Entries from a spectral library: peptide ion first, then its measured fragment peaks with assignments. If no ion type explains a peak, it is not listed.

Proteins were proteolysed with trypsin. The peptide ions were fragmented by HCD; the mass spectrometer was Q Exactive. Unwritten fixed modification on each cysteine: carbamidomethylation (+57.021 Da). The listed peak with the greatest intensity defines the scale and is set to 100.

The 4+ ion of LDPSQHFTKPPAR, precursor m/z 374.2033
101.072 8 imm. Q
110.072 49 imm. H
120.081 34 imm. F
157.097 11 internal PS-CO
158.093 5 y1-NH3
175.119 62 y1
185.093 16 internal PS
201.124 41 a2
220.635 43 y4^2+
229.119 25 b2
230.151 7 internal TK
285.136 12 internal HF
317.175 6 y11^4+
335.147 6 internal SQH-H2O
343.210 40 y3
353.157 13 internal SQH
390.210 5 y10^3+
408.739 7 y7^2+
422.564 22 y11^3+
440.263 100 y4
450.211 11 internal PSQH
468.265 5 y8-H2O^2+
477.270 19 y8^2+
568.356 14 y5
576.309 5 y10-NH3^2+
584.817 31 y10^2+
597.278 7 internal PSQHF
669.404 21 y6
816.470 15 y7
Reliability: almost certain

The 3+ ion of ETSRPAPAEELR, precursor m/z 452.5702
102.056 42 a1
112.087 16 imm. R-NH3
158.093 15 y1-NH3
175.120 78 y1
203.104 20 a2
231.097 17 b2
277.140 13 b5-H2O^2+
288.204 40 y2
357.694 25 y6^2+
417.249 20 y3
456.221 100 b4-H2O
546.290 43 y4
563.305 16 y10^2+
614.327 21 a6
617.328 52 y5
624.311 60 b6-H2O
642.317 14 b6
714.380 49 y6
Reliability: almost certain

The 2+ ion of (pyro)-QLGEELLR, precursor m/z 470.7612
101.072 22 imm. Q
102.056 41 imm. E
158.093 13 y1-NH3
175.120 100 y1
197.129 84 a2
225.124 35 b2
271.176 11 y2-NH3
288.204 54 y2
298.105 16 internal GEE-H2O
316.115 18 internal GEE
401.289 56 y3
512.319 12 y4-H2O
530.331 93 y4
698.383 14 y6-H2O
716.394 36 y6
Reliability: almost certain

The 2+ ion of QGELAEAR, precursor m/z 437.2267
101.072 15 a1
102.055 30 imm. E
158.093 100 a2
169.061 23 b2-NH3
173.093 10 internal AE-CO
175.120 61 y1
186.088 84 b2
201.088 20 internal AE
298.103 12 b3-NH3
315.129 32 b3
358.174 12 y3-NH3
375.201 29 y3
410.210 9 b4-H2O
446.235 87 y4
559.321 79 y5
670.346 13 y6-H2O
688.364 85 y6
Reliability: highly likely